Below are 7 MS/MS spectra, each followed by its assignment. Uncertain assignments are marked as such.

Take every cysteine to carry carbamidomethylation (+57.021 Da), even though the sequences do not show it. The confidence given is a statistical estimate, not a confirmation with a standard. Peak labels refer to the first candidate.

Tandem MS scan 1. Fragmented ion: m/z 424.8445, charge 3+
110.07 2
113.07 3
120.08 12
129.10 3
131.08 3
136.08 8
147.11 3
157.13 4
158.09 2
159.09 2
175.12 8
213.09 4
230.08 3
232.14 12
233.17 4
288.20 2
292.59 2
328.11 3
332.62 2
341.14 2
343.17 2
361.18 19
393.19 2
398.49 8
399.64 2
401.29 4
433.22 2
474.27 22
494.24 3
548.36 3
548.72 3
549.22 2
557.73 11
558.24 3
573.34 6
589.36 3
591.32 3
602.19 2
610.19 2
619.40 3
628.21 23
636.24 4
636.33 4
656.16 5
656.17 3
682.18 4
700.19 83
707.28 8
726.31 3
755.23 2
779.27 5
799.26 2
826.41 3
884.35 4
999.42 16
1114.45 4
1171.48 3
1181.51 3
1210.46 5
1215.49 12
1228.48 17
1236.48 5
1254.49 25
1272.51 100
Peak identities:
- 175.12: y(1)
- 232.14: y(2)
- 361.18: y(3)
- 474.27: y(4)
- 573.34: y(5)
- 726.31: y(6)
- 999.42: y(8)
- 1114.45: y(9)
- 557.73: y(9)^2
- 1215.49: y(10)
- 700.19: b(6)
- 799.26: b(7)
- 158.09: y(1)-NH3
- 343.17: y(3)-H2O
- 548.72: y(9)-H2O^2
- 549.22: y(9)-NH3^2
- 682.18: b(6)-H2O
- 131.08: a(2)
Likeliest peptide: GTDCLDVLEGR with a calcium ion in place of two protons (+37.947 Da); the site is not settled [high, 90%]
Organism: Arabidopsis thaliana

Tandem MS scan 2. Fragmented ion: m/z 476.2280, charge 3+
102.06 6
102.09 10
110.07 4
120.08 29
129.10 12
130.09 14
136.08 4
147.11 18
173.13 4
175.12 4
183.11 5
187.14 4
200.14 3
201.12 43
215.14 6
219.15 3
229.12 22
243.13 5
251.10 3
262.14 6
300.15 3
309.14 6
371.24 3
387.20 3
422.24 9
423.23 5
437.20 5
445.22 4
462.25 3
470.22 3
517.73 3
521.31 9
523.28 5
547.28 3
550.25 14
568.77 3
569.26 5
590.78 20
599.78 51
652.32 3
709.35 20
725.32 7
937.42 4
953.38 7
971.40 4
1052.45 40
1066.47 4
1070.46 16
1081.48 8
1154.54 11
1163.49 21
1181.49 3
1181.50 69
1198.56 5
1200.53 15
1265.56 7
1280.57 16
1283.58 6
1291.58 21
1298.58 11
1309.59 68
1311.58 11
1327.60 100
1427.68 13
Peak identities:
- 147.11: y(1)
- 262.14: y(2)
- 462.25: y(4)
- 550.25: y(10)^2
- 1198.56: y(11)
- 599.78: y(11)^2
- 1327.60: y(12)
- 229.12: b(2)
- 1052.45: b(10)
- 1280.57: b(12)
- 129.10: y(1)-H2O
- 130.09: y(1)-NH3
- 445.22: y(4)-NH3
- 1081.48: y(10)-H2O
- 590.78: y(11)-H2O^2
- 1309.59: y(12)-H2O
- 201.12: a(2)
- 470.22: precursor-H2O^3
- 102.06: immonium E
Likeliest peptide: VEVTNAAIESLDK with a calcium ion in place of two protons (+37.947 Da); the site is not settled [high, 90%]

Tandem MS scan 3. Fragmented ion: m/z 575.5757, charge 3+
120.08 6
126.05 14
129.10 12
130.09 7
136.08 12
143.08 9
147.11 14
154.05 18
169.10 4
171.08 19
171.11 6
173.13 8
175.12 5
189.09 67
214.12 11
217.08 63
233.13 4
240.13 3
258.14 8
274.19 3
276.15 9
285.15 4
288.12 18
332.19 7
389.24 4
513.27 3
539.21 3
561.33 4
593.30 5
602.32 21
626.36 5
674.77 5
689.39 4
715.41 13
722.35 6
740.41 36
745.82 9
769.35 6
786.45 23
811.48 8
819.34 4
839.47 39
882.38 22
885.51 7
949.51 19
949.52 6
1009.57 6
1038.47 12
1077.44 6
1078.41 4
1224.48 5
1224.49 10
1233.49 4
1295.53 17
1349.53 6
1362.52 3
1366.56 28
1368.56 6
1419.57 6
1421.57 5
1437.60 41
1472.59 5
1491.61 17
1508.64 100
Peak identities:
- 147.11: y(1)
- 276.15: y(2)
- 389.24: y(3)
- 769.35: y(6)
- 1077.44: y(9)
- 539.21: y(9)^2
- 1224.49: y(10)
- 1295.53: y(11)
- 1366.56: y(12)
- 1437.60: y(13)
- 1508.64: y(14)
- 819.34: y(15)^2
- 217.08: b(2)
- 288.12: b(3)
- 129.10: y(1)-H2O
- 130.09: y(1)-NH3
- 258.14: y(2)-H2O
- 1349.53: y(12)-NH3
- 674.77: y(12)-H2O^2
- 1419.57: y(13)-H2O
- 1491.61: y(14)-NH3
- 745.82: y(14)-H2O^2
- 189.09: a(2)
- 143.08: int AA
- 214.12: int AAA
- 285.15: int AAAA
- 120.08: immonium F
- 136.08: immonium Y
Likeliest peptide: SEAAAAFGNDGCYLEK and a sodium ion in place of a proton (+21.982 Da), position not fixed by the fragments [high, 90%]

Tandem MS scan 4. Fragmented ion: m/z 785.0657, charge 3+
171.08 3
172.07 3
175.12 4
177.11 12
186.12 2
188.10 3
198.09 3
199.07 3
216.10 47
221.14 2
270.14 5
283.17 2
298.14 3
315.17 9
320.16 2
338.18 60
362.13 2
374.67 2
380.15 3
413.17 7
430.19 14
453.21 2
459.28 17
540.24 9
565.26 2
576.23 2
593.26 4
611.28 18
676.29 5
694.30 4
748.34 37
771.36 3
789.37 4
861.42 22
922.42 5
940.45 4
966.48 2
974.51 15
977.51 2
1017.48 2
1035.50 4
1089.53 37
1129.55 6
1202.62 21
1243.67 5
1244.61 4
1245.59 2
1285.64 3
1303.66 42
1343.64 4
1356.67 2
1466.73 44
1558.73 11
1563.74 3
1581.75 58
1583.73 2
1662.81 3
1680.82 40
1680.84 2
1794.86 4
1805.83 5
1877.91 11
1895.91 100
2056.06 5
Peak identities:
- 175.12: y(1)
- 338.18: y(2)
- 453.21: y(3)
- 540.24: y(4)
- 611.28: y(5)
- 748.34: y(6)
- 374.67: y(6)^2
- 861.42: y(7)
- 974.51: y(8)
- 1089.53: y(9)
- 1202.62: y(10)
- 1303.66: y(11)
- 1466.73: y(12)
- 1581.75: y(13)
- 1680.82: y(14)
- 1794.86: y(15)
- 1895.91: y(16)
- 1285.64: y(11)-H2O
- 1563.74: y(13)-H2O
- 1662.81: y(14)-H2O
- 1877.91: y(16)-H2O
- 188.10: int TN-CO
- 198.09: int TN-H2O
- 216.10: int TN
- 315.17: int TNV
- 362.13: int DYT-H2O
- 380.15: int DYT
- 430.19: int TNVD
Likeliest peptide: GEIRTNVDYTIDLLHASDYR isolated at M+2 [high, 90%]

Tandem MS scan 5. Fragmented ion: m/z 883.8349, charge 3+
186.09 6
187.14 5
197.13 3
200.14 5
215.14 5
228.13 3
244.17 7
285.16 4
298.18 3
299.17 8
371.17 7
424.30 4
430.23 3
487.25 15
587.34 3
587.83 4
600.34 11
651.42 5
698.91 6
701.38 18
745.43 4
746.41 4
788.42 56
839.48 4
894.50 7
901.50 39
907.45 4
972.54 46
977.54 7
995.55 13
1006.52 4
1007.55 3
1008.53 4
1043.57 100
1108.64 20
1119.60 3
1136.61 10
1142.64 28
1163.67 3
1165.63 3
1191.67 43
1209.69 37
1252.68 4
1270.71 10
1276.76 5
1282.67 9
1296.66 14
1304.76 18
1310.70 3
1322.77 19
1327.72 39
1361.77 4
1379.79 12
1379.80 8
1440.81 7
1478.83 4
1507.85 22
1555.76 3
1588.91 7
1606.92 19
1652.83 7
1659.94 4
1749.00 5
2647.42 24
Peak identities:
- 430.23: y(4)
- 487.25: y(5)
- 600.34: y(6)
- 701.38: y(7)
- 788.42: y(8)
- 901.50: y(9)
- 972.54: y(10)
- 1043.57: y(11)
- 1142.64: y(12)
- 1270.71: y(13)
- 1327.72: y(14)
- 1440.81: y(15)
- 424.30: b(4)
- 651.42: b(6)
- 894.50: b(9)
- 995.55: b(10)
- 1108.64: b(11)
- 1209.69: b(12)
- 1322.77: b(13)
- 1379.79: b(14)
- 1507.85: b(15)
- 1606.92: b(16)
- 839.48: b(17)^2
- 1749.00: b(18)
- 1252.68: y(13)-H2O
- 1310.70: y(14)-NH3
- 977.54: b(10)-H2O
- 1191.67: b(12)-H2O
- 1304.76: b(13)-H2O
- 745.43: b(15)-H2O^2
- 1588.91: b(16)-H2O
- 1659.94: b(17)-H2O
- 186.09: int GQ
- 187.14: int TL-CO
- 197.13: int PV
- 200.14: int NL-CO
- 215.14: int TL
- 228.13: int NL
- 285.16: int NLG
- 299.17: int IGQ
Likeliest peptide: KPVVNLGGETLTIGQVAAISTIGN(-17.03)SVK [moderate, 65%]

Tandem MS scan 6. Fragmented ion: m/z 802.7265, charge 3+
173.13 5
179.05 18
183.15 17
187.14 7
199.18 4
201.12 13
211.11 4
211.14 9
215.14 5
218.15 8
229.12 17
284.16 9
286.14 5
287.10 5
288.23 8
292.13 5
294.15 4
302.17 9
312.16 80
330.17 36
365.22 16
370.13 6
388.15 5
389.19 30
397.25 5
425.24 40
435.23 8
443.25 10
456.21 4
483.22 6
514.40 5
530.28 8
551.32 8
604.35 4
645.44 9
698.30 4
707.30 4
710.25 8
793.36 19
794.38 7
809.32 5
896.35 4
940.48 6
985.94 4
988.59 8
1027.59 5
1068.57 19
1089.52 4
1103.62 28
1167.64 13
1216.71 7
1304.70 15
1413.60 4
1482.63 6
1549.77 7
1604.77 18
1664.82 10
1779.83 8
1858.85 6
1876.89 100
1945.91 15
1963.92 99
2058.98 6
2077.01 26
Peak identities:
- 218.15: y(2)
- 365.22: y(3)
- 551.32: y(5)
- 1068.57: y(10)
- 1167.64: y(11)
- 1304.70: y(12)
- 1549.77: y(14)
- 1664.82: y(15)
- 1779.83: y(16)
- 1876.89: y(17)
- 1963.92: y(18)
- 2077.01: y(19)
- 1089.52: y(20)^2
- 229.12: b(2)
- 330.17: b(3)
- 443.25: b(4)
- 530.28: b(5)
- 1945.91: y(18)-H2O
- 2058.98: y(19)-H2O
- 211.11: b(2)-H2O
- 312.16: b(3)-H2O
- 425.24: b(4)-H2O
- 201.12: a(2)
- 302.17: a(3)
- 187.14: int LT-CO
- 215.14: int LT
- 286.14: int VEG
- 710.25: int PDDNMH
Likeliest peptide: (+27.99)-SLTLSPDDNMHVEGFALSVFAK [high, 85%]
Precursor error: +0.1 ppm

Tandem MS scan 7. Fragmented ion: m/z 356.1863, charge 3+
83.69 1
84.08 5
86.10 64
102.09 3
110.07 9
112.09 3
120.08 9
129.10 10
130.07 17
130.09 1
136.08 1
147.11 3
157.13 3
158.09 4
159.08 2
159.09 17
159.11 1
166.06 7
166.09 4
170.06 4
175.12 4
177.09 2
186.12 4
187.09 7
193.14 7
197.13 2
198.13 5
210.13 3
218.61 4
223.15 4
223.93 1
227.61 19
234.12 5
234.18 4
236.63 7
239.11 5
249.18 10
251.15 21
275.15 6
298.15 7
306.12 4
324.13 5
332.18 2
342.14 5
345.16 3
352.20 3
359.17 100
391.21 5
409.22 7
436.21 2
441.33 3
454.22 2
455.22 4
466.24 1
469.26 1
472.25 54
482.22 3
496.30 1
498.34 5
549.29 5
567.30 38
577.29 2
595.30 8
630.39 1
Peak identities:
- 175.12: y(1)
- 359.17: y(3)
- 472.25: y(4)
- 236.63: y(4)^2
- 251.15: b(2)
- 352.20: b(3)
- 409.22: b(4)
- 595.30: b(5)
- 298.15: b(5)^2
- 158.09: y(1)-NH3
- 342.14: y(3)-NH3
- 455.22: y(4)-NH3
- 391.21: b(4)-H2O
- 577.29: b(5)-H2O
- 223.15: a(2)
- 567.30: a(5)
- 159.08: int TG
- 239.11: int HT
- 345.16: int TGW
- 482.22: int HTGW
- 86.10: immonium L/I
- 110.07: immonium H
- 112.09: immonium R-NH3
- 159.09: immonium W
Likeliest peptide: IHTGWLD(-18.01)SR [high, 85%]; else IHTGWLDS(-18.01)R [very low, 5%]
Precursor error: +1.4 ppm

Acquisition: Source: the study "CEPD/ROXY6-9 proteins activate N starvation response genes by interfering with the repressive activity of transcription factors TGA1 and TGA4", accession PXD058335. The sample was obtained from Arabidopsis thaliana. The protease here was trypsin. Which instrument? Q Exactive HF. Fragment m/z values are singly charged equivalents where a charge could be assigned, and as recorded otherwise.